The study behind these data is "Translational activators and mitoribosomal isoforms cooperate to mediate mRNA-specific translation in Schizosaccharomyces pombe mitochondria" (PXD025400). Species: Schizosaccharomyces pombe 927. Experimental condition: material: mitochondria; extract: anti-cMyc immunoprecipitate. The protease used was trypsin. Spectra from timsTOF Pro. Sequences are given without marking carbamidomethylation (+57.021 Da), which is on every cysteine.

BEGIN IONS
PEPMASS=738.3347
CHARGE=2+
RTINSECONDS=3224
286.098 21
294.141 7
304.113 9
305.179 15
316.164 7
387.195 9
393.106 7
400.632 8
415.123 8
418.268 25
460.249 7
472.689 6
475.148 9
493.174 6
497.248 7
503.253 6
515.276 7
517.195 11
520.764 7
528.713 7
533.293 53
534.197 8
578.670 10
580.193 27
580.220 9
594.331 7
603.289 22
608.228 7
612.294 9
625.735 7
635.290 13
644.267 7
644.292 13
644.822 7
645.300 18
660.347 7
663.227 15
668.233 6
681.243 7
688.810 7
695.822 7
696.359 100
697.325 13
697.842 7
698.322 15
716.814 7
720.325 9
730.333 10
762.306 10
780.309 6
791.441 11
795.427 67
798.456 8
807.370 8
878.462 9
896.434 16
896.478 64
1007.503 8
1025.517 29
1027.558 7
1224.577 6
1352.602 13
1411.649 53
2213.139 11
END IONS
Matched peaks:
305.179	y3
418.268	y4
533.293	y5
696.359	y6
795.427	y7
896.478	y8
1025.517	y9
644.292	y11++
304.113	b3
580.193	b5
681.243	b6
780.309	b7
515.276	y5-H2O
878.462	y8-H2O
1007.503	y9-H2O
612.294	y11-CH4SO++
635.290	y11-H2O++
663.227	b6-H2O
762.306	b7-H2O
Peptide candidates:
- STDM(ox)ETVYDLGTK | 0.99
Modifications: oxidation on M4; Chemical formula: C61H98N14O26S; Precursor mass error: +3.5 ppm; Bonds covered: 9 of 12; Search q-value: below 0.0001; Protein: RuvB-like helicase 2 (rvb2, O94692); Position in protein: 159-171; Organism: Schizosaccharomyces pombe; Precursor neutral mass: 1474.655 Da; Residues whose order the peaks leave open: S1-T2, G11-K13